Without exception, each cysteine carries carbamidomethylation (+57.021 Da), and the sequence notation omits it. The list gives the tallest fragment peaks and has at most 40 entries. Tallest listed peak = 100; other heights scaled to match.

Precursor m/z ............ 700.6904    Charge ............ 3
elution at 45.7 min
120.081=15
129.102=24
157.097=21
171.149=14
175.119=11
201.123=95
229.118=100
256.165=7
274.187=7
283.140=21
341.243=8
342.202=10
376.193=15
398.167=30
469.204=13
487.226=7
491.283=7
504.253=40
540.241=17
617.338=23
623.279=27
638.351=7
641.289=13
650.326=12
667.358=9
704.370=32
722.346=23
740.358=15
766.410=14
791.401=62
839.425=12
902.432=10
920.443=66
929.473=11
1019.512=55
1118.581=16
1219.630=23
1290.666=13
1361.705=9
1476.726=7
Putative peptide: DLLPGQDAATVVESSIQNSR, near certain, 99%
PTMs: none; Formula: C87H146N26O34; Calculated monoisotopic mass: 2099.0495 Da; Precursor error: -0.1 ppm; Intensity explained: 73%; Protein match: Interleukin-1 receptor-like 1 (Il1rl1, P14719); Protein positions: 428-447; Taxon: Mus musculus; Observed mass: 2099.049 Da
Fragment annotation: 175.119 (y1), 376.193 (y3), 504.253 (y4), 617.338 (y5), 704.370 (y6), 791.401 (y7), 920.443 (y8), 1019.512 (y9), 1118.581 (y10), 1219.630 (y11), 1290.666 (y12), 1361.705 (y13), 1476.726 (y14), 229.118 (b2), 342.202 (b3), 487.226 (y4-NH3), 902.432 (y8-H2O), 201.123 (a2), 283.140 (int(PGQ)), 398.167 (int(PGQD)), 469.204 (int(PGQDA)), 540.241 (int(PGQDAA))

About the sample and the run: Organism: Mus musculus. Enzyme used for proteolysis: trypsin. Fragmentation mode: HCD.